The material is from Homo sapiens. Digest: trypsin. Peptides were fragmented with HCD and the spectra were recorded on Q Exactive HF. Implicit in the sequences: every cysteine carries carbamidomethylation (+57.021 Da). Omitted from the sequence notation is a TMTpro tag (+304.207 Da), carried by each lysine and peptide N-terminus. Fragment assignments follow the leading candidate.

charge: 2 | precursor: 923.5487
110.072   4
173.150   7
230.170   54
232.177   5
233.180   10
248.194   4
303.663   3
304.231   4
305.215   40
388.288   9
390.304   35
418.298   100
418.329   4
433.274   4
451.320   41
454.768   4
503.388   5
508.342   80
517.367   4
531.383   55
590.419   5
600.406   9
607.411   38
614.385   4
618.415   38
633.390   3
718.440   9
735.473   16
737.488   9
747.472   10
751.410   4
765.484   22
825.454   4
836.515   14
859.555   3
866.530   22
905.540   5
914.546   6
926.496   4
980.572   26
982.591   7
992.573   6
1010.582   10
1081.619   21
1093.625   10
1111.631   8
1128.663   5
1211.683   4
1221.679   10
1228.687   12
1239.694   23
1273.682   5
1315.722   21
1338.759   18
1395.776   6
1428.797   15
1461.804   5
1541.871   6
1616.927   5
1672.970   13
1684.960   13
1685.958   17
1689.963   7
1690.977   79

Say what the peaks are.
mz,ion
418.298,b1
508.342,y2
531.383,b2
451.320,y1
305.215,tag ion
618.415,b3
607.411,y3
390.304,a1
980.572,y7
1239.694,b9
866.530,b5
765.484,b4
1315.722,y10
1081.619,y8
1338.759,b10
735.473,y4
1428.797,y11
836.515,y5
1228.687,y9
747.472,b4-H2O
1221.679,b9-H2O
1093.625,b8-H2O
1010.582,b7
718.440,y4-NH3
600.406,b3-H2O
737.488,a4
1111.631,b8
982.591,a7
1395.776,b11
914.546,precursor-H2O^2+
992.573,b7-H2O
503.388,a2
905.540,b6-H2O
590.419,a3

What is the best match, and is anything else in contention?
LLSFTGSTQVGK
Probability correct: 99%

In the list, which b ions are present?
b1, b2, b3, b4, b5, b7, b8, b9, b10 and b11.

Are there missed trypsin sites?
It has none.

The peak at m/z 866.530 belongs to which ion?
m/z 866.530, ion b5, the first 5 residues (LLSFT), charge 1+.

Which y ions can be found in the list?
y1, y2, y3, y4, y5, y7, y8, y9, y10 and y11.